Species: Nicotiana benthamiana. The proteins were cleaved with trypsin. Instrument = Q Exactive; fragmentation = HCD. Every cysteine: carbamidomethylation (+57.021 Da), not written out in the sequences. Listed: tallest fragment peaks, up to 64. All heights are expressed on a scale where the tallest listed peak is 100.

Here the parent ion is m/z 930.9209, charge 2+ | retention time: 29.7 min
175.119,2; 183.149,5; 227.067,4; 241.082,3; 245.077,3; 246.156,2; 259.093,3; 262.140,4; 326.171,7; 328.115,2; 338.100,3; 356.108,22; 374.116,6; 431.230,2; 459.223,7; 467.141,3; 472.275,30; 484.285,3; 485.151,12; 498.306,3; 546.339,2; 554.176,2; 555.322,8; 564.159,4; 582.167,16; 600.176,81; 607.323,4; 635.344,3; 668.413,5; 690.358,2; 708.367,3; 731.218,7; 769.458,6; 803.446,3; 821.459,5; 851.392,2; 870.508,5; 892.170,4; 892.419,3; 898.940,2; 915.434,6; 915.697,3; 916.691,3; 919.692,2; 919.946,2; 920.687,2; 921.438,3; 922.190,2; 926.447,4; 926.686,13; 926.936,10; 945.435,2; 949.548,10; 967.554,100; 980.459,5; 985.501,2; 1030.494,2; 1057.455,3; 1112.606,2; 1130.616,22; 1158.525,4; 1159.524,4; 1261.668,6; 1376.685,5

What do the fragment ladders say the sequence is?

Precursor neutral mass is 1859.827 Da (m/z 930.9209, charge state 2+).

y ladder (C-terminus first), start = water + proton (19.018):
y? 498.306: +479.288 = a stretch of undetermined residues
y? 555.322: +57.016 = G
y? 668.413: +113.091 = L/I
y? 769.458: +101.045 = T
y? 870.508: +101.050 = T
y? 967.554: +97.046 = P
y? 1130.616: +163.062 = Y
y? 1261.668: +131.052 = M
y? 1376.685: +115.017 = D
Step from the last y ion to MH+: 484.15 = a stretch of undetermined residues

b ladder (N-terminus first), start = proton (1.007):
b? 227.067: +226.060 = a stretch of undetermined residues
b? 356.108: +129.041 = E
b? 485.151: +129.043 = E
b? 600.176: +115.025 = D
b? 731.218: +131.042 = M

From these steps alone: {226.060}EEDMYPTTLG{479.288}. Any L could be I.

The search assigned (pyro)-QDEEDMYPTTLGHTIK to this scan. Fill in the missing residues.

(pyro)-QD weighs 226.059, for the gap of 226.060.
HTIK weighs 479.286, for the gap of 479.288.
Its calculated mass is 1859.825 Da, and the precursor gives 1859.827.

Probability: 99%
Peaks accounted for: 227.067 b2 | 241.082 int(EE-H2O) | 245.077 int(DE) | 259.093 int(EE) | 328.115 a3 | 338.100 b3-H2O | 356.108 b3 | 374.116 int(DEE) | 467.141 b4-H2O | 484.285 y9(2+) | 485.151 b4 | 498.306 y4 | 555.322 y5 | 582.167 b5-H2O | 600.176 b5 | 607.323 int(PTTLGH) | 668.413 y6 | 731.218 b6 | 769.458 y7 | 870.508 y8 | 949.548 y9-H2O | 967.554 y9 | 1112.606 y10-H2O | 1130.616 y10 | 1261.668 y11 | 1376.685 y12